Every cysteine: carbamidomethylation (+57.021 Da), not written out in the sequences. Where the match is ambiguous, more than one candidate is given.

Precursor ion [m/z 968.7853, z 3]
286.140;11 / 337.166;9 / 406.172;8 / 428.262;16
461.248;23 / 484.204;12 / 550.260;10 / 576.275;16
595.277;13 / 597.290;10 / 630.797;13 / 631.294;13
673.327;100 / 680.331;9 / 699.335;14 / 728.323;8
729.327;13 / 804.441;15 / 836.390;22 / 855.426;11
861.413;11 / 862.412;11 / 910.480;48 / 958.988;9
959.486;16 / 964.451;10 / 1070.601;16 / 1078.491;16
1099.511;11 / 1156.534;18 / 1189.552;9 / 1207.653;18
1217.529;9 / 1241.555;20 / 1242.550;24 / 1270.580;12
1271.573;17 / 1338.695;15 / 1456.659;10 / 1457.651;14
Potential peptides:
1. VFQDALGDCQTVIWNGPM[Oxidation]GVFEFEK with an M+1 precursor	55%
2. VFQDALGDCQTVIWN[Deamidated]GPM[Oxidation]GVFEFEK	30%
The 1 Da shift has two readings: isotope or deamidation.
Assignments, assuming the first: y9²⁺ at 550.26, y5 at 699.34, y7 at 855.43, y9 at 1099.51, y10 at 1156.53, b11-H2O at 1217.53, y11 at 1270.58, y11 iso1 at 1271.57, y12 at 1456.66, y12 iso1 at 1457.65

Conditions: The proteins had been digested by trypsin. The fragmentation method was HCD, and the measurements were made on Q Exactive.